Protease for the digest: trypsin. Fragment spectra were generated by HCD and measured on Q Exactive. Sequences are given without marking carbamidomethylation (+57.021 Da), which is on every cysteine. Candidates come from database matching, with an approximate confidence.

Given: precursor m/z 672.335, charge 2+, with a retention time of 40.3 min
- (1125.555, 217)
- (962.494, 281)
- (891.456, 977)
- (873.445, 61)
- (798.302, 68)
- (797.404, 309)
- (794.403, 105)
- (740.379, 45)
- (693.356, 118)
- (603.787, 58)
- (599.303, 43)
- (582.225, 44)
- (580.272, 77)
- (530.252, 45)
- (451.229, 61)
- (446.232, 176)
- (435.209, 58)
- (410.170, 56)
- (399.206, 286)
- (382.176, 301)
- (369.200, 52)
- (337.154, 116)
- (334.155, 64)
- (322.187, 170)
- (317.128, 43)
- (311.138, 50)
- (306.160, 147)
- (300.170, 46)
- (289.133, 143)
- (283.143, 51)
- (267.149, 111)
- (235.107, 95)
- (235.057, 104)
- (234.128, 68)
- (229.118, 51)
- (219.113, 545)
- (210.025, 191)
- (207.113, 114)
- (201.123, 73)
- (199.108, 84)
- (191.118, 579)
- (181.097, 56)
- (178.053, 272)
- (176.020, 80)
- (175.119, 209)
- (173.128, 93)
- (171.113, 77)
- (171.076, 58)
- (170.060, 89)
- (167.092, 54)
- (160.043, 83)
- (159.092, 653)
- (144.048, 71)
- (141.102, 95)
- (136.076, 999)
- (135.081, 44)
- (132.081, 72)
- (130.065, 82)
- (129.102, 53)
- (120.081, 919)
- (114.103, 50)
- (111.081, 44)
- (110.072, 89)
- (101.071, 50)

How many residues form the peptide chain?
It contains 11 residues.

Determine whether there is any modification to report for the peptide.
The answer is no.

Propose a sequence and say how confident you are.
AFYAPTLEEFR
Confidence: almost certain

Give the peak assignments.
120.081: imm(F)
136.076: imm(Y)
171.113: internal PT-CO
175.119: y1
181.097: internal PT-H2O
191.118: a2
199.108: internal PT
207.113: internal YA-CO
219.113: b2
235.107: internal YA
283.143: internal FY-CO
311.138: internal FY
322.187: y2
382.176: b3
446.232: y7 2+
451.229: y3
580.272: y4
693.356: y5
794.403: y6
873.445: y7-H2O
891.456: y7
962.494: y8
1125.555: y9